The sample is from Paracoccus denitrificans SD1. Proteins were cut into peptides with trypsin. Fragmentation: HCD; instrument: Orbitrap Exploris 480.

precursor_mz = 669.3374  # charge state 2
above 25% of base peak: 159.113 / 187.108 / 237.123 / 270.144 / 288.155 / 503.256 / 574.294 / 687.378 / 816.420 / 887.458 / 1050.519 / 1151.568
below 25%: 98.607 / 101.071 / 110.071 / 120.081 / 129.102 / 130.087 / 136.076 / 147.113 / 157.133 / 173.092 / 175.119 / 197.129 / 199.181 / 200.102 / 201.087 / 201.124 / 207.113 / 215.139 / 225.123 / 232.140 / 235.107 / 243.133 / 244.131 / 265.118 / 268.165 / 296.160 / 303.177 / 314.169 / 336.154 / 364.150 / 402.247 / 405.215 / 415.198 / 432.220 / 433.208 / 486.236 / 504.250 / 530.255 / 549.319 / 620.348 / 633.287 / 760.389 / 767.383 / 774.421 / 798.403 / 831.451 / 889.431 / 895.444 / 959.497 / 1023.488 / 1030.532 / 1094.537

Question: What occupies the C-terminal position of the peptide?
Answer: R (arginine).

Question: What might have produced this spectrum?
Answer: SVTYAELAAEAGR (almost certain, 99%)

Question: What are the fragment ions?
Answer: 887.458 (y9), 159.113 (a2), 816.420 (y8), 574.294 (y6), 187.108 (b2), 503.256 (y5), 687.378 (y7), 1050.519 (y10), 1151.568 (y11), 237.123 (int. TY-CO), 270.144 (b3-H2O), 288.155 (b3), 215.139 (int. EL-CO), 265.118 (int. TY), 303.177 (y3), 136.076 (immonium Y), 432.220 (y4), 243.133 (int. EL), 175.119 (y1), 433.208 (b4-H2O), 504.250 (b5-H2O), 336.154 (int. TYA), 314.169 (int. AEL), 235.107 (int. YA), 232.140 (y2), 296.160 (int. AEL-H2O), 633.287 (b6-H2O), 364.150 (int. YAE), 798.403 (y8-H2O), 173.092 (int. AE-CO), 415.198 (y4-NH3), 207.113 (int. YA-CO), 201.087 (int. AE), 201.124 (int. VT), 225.123 (int. EL-H2O)

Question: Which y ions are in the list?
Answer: y1, y2, y3, y4, y5, y6, y7, y8, y9, y10 and y11.